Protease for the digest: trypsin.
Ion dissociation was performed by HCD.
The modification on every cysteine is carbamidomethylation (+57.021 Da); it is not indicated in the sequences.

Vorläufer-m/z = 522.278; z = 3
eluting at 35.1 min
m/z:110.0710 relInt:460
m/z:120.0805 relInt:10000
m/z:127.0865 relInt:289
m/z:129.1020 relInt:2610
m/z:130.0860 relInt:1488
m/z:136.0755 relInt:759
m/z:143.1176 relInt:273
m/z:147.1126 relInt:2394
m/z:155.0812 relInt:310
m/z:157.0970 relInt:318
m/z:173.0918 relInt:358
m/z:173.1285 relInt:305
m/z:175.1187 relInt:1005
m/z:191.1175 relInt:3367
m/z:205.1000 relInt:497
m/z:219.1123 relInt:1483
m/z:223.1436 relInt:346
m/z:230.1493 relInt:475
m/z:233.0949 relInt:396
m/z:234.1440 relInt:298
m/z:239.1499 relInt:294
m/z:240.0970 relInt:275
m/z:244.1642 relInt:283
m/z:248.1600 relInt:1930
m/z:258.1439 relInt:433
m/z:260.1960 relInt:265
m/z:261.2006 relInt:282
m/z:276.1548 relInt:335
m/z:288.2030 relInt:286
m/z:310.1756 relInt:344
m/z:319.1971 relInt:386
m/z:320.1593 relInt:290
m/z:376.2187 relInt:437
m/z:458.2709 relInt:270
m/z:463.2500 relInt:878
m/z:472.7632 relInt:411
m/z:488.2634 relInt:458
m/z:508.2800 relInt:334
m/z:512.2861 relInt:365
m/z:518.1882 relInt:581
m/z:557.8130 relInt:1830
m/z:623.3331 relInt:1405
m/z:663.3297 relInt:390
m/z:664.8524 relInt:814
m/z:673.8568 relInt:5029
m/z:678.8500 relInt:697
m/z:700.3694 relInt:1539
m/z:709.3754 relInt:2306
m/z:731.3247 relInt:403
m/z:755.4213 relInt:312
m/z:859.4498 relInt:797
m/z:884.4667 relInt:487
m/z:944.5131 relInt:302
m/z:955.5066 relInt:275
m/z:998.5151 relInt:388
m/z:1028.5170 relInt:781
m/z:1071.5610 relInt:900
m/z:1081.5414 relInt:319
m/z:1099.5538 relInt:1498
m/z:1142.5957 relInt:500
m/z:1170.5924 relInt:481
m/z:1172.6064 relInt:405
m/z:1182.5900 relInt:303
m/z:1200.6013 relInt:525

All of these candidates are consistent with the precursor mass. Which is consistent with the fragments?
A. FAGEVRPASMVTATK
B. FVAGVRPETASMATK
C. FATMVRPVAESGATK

Choose C, FATMVRPVAESGATK. The counts of b and y ions that match are 6 for A, 4 for B and 14 for C.

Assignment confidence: very strong, 99%
Peak annotations:
  147.1126 y1
  248.1600 y2
  319.1971 y3
  376.2187 y4
  463.2500 y5
  663.3297 y7
  859.4498 y9
  508.2800 y10++
  557.8130 y11++
  623.3331 y12++
  673.8568 y13++
  709.3754 y14++
  219.1123 b2
  320.1593 b3
  129.1020 y1-H2O
  130.0860 y1-NH3
  230.1493 y2-H2O
  998.5151 y10-NH3
  664.8524 y13-H2O++
  700.3694 y14-H2O++
  191.1175 a2
  155.0812 int(AT-H2O)
  173.0918 int(AT)
  205.1000 int(TM-CO)
  233.0949 int(TM)
  488.2634 int(TMVR)
  120.0805 imm. F